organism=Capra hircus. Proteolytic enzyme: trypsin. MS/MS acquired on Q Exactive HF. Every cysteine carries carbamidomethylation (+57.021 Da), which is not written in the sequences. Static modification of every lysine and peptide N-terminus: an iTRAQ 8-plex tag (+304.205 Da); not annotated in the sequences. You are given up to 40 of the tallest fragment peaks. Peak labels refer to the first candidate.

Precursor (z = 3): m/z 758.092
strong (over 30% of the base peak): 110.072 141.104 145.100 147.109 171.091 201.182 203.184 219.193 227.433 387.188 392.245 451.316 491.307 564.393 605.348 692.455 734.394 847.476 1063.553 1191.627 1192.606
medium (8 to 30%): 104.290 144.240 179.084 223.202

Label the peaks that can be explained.
451.32 -> y1; 564.39 -> y2; 692.46 -> y4; 392.25 -> b1; 491.31 -> b2; 605.35 -> b3; 734.39 -> b4; 847.48 -> b5; 1063.55 -> b7; 1191.63 -> b8

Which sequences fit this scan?
  SVNELTDQIFEGALK, probability 99%